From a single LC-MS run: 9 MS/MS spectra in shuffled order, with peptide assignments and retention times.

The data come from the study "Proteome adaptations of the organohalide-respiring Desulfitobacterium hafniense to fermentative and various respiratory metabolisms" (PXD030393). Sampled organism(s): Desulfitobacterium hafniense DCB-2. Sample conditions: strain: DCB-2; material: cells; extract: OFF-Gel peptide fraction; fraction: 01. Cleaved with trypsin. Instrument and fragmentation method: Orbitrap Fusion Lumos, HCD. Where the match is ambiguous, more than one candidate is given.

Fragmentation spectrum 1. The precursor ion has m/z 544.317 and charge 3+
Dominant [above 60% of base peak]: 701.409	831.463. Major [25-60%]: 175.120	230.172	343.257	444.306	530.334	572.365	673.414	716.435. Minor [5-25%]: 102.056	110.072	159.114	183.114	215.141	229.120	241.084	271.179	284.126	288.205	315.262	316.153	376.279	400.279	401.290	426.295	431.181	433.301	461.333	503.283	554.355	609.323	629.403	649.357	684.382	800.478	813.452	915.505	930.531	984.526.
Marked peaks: imm(E) (102.056); y1 (175.120); int EV (229.120); intact tag (230.172); y2-NH3 (271.179); y2 (288.205); a1 (315.262); int SVE (316.153); b1 (343.257); y3 (401.290); b2-H2O (426.295); int EVDS (431.181); b2 (444.306); y4 (530.334); b3-H2O (554.355); b3 (572.365); y5 (629.403); a4 (673.414); b4-NH3 (684.382); b4 (701.409); y6 (716.435); b5 (800.478); y7-H2O (813.452); y7 (831.463); b6 (915.505); y8 (930.531); b7-H2O (984.526)
Assignment: [+229.1629]-LTQEVDSVEIIR (prob. 0.99)
Eluted at 92.9 min

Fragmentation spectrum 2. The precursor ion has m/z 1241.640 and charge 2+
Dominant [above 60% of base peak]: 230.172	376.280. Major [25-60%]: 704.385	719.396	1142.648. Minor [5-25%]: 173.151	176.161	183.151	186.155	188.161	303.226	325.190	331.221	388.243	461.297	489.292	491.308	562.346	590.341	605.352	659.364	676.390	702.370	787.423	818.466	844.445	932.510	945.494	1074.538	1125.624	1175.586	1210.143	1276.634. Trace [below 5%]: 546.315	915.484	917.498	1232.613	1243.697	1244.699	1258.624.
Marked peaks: intact tag (230.172); a1 (303.226); int PIN (325.190); b1 (331.221); y1 (376.280); b2 (388.243); a3 (461.297); b3 (489.292); y2 (491.308); a4 (562.346); b4 (590.341); y3 (605.352); a5 (676.390); y4-NH3 (702.370); b5 (704.385); y4 (719.396); b6-CH4SO (787.423); y5 (818.466); b7-CH4SO (844.445); y6-NH3 (915.484); y6 (932.510); b8-CH4SO (945.494); b9-CH4SO (1074.538); y8-NH3 (1125.624); y8 (1142.648); b10-CH4SO (1175.586); y9 (1243.697); y9 iso1 (1244.699); b11-CH4SO (1276.634)
Assignment: [+229.1629]-TGTTNM[+15.9949]GTETTPINVNNDK[+229.1629] (prob. 0.99)
Eluted at 68.9 min

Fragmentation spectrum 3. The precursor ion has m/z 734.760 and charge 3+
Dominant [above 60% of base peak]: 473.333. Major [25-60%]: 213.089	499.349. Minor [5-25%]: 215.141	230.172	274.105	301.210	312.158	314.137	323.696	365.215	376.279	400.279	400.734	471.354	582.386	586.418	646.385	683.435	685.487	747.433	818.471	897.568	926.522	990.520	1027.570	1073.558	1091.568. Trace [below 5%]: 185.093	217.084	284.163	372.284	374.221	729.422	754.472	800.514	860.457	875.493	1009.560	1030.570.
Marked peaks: int PD-CO (185.093); int PD (213.089); int TI (215.141); int DT (217.084); intact tag (230.172); int GDT (274.105); b1 (301.210); int PDV (312.158); int TPD (314.137); a2 (372.284); y1 (376.279); b2 (400.279); a3 (471.354); y2 (473.333); b3 (499.349); b4-CH4SO (582.386); y3 (586.418); b4 (646.385); b5-CH4SO (683.435); y4 (685.487); b5-H2O (729.422); b5 (747.433); b6-CH4SO (754.472); y5 (800.514); b6 (818.471); b7 (875.493); y6 (897.568); b8-CH4SO (926.522); b8 (990.520); b9-CH4SO (1027.570); b9-H2O (1073.558); b9 (1091.568)
Assignment: [+229.1629]-AVVM[+15.9949]TAGDTITPDVLPK[+229.1629] (prob. 0.99)
Eluted at 96.4 min

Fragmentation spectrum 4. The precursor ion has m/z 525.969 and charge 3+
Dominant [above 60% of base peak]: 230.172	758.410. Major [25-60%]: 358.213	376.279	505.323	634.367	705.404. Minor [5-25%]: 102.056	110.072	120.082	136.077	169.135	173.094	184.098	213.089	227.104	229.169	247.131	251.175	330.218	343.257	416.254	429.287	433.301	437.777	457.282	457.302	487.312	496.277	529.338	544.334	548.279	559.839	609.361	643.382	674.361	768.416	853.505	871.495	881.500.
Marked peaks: imm(E) (102.056); intact tag (230.172); y1 (376.279); b1 (416.254); y2-H2O (487.312); y2 (505.323); b2 (529.338); y3 (634.367); b3 (643.382); y4 (705.404); b4 (758.410); b5 (871.495)
Assignment: [+229.1629]-WLNDIAEEK[+229.1629] (prob. 0.99)
Eluted at 96.6 min

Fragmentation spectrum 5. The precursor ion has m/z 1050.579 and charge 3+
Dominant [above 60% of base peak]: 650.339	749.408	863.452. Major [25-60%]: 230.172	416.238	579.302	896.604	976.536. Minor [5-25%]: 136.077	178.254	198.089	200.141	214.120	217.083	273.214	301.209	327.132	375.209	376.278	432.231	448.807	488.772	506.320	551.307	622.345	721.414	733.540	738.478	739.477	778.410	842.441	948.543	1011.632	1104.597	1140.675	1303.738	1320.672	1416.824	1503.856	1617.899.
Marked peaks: imm(Y) (136.077); int VN (214.120); int SE (217.083); intact tag (230.172); a1 (273.214); b1 (301.209); y1 (376.278); b2 (416.238); y3++ (448.807); y4++ (506.320); a3 (551.307); b3 (579.302); a4 (622.345); b4 (650.339); a5 (721.414); y2 (733.540); b5 (749.408); b6 (863.452); y3 (896.604); a7 (948.543); b7 (976.536); y4 (1011.632); b8 (1104.597); y5 (1140.675); y6 (1303.738); b10 (1320.672); y7 (1416.824); y8 (1503.856); y9 (1617.899)
Assignment: [+229.1629]-ADYAVNIQSELVNSLYEDYK[+229.1629]K[+229.1629] (prob. 0.99)
Eluted at 114.9 min

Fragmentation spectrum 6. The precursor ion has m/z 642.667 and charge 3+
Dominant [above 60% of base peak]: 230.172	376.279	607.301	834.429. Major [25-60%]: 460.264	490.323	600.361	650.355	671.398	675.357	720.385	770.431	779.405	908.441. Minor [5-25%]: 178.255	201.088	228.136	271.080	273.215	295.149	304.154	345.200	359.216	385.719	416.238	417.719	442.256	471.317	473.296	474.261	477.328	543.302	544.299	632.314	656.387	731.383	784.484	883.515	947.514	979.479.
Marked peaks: int AE (201.088); int LN (228.136); intact tag (230.172); b1 (359.216); y1 (376.279); b2-H2O (442.256); b2 (460.264); y2-NH3 (473.296); y2 (490.323); b3-CH4SO (543.302); b3 (607.301); y3 (650.355); b4-CH4SO (656.387); b4 (720.385); b5-CH4SO (770.431); y4 (779.405); b5 (834.429); b6-CH4SO (883.515); y5 (908.441); b6 (947.514); y6 (979.479)
Assignment: [+229.1629]-ETM[+15.9949]LNLAEEC[+57.0215]NK[+229.1629] (prob. 0.99)
Eluted at 75.3 min

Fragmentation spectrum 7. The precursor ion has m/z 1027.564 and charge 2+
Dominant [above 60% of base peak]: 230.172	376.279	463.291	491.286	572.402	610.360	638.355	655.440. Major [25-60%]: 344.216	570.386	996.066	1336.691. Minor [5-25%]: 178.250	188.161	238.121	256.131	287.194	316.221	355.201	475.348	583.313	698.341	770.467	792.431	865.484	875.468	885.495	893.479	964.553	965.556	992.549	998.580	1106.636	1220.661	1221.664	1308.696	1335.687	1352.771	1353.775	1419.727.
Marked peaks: intact tag (230.172); int PGT-H2O (238.121); int PGT (256.131); b1 (287.194); a2 (316.221); b2 (344.216); int PGTV (355.201); y1 (376.279); a3 (463.291); y2 (475.348); b3 (491.286); y3 (572.402); int PGTVLD (583.313); a4 (610.360); b4 (638.355); y4-CH4SO (655.440); y5-CH4SO (770.467); b6 (792.431); a7 (865.484); b7-H2O (875.468); y6-CH4SO (885.495); b7 (893.479); a8 (964.553); a8 iso1 (965.556); b8 (992.549); y7-CH4SO (998.580); b10 (1220.661); b11 (1335.687); y11-CH4SO (1352.771)
Assignment: [+229.1629]-GGFFPGTVLDDM[+15.9949]PVK[+229.1629] (prob. 0.99)
Eluted at 105.0 min

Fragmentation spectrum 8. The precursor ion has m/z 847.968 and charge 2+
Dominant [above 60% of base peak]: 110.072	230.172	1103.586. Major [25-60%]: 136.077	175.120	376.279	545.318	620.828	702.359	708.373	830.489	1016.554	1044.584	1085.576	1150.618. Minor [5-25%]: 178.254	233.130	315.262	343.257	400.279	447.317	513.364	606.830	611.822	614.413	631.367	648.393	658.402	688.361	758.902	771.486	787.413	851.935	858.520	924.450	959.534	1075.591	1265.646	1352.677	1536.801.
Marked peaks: imm(Y) (136.077); y1 (175.120); intact tag (230.172); a1 (315.262); b1 (343.257); b3 (545.318); b4 (658.402); y6 (708.373); b5 (771.486); b6 (858.520); y8 (924.450); b8 (1044.584); y10 (1150.618); y11 (1265.646); y12 (1352.677)
Assignment: [+229.1629]-ISDLLSEGYALER (prob. 0.99)
Eluted at 108.3 min

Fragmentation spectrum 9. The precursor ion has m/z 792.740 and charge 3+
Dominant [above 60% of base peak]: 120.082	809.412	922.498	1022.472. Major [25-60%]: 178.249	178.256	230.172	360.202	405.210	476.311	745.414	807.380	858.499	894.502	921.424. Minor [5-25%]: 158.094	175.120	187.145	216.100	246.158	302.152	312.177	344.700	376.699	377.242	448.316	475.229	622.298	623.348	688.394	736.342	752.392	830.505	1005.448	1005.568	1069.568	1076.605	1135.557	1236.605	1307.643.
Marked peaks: imm(F) (120.082); y1-NH3 (158.094); y1 (175.120); int TN (216.100); intact tag (230.172); y2 (246.158); y3 (360.202); b1 (377.242); a2 (448.316); y4 (475.229); b2 (476.311); y5 (622.298); b3 (623.348); b4-CH4SO (688.394); y6 (736.342); b5-CH4SO (745.414); b4 (752.392); y7 (807.380); b5 (809.412); b6-CH4SO (858.499); a6 (894.502); y8 (921.424); b6 (922.498); y9-NH3 (1005.448); b7-CH4SO (1005.568); y9 (1022.472); b7 (1069.568); b8-CH4SO (1076.605); y10 (1135.557); y11 (1236.605); y12 (1307.643)
Assignment: [+229.1629]-FVM[+15.9949]EGLFATITNANFDNAR (prob. 0.99)
Eluted at 116.7 min